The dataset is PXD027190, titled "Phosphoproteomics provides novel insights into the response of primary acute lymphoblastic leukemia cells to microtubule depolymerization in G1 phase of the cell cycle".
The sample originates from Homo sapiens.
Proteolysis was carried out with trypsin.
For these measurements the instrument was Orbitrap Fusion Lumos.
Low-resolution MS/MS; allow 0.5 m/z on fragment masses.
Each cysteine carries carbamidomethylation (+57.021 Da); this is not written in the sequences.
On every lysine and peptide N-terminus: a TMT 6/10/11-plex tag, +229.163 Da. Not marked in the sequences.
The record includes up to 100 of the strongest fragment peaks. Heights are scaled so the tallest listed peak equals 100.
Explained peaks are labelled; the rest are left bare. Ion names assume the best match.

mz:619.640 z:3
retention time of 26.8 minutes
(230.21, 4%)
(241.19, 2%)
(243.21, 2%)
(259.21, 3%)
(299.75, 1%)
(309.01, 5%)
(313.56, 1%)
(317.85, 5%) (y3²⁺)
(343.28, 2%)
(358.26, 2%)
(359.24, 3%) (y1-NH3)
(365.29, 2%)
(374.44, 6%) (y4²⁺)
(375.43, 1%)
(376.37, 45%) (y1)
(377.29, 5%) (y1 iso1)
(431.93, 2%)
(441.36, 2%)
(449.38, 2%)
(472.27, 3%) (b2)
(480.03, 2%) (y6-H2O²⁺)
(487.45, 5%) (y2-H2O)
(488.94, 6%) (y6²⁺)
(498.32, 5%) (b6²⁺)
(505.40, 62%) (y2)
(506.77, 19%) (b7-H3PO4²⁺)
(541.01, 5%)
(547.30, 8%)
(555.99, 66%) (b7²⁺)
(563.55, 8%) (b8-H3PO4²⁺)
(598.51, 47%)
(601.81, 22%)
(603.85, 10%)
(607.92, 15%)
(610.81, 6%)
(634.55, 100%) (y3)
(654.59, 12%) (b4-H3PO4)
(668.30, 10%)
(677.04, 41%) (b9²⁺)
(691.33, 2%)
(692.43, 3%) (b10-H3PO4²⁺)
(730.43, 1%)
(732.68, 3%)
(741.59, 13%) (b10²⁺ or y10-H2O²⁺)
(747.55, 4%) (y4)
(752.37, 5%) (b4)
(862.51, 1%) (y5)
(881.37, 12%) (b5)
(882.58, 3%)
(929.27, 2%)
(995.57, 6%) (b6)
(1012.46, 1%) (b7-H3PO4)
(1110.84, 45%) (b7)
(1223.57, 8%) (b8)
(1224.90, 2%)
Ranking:
- QNS(+79.97)IENDIEEK, confident, 99%
Modifications: phosphorylation on S3
Calculated monoisotopic mass: 1855.8970 Da
Bonds covered: 8 of 10
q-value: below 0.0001
Taxon: Homo sapiens
Precursor neutral mass: 1855.898 Da
Order not fixed by the main ion series: Q1-N2, S3-I4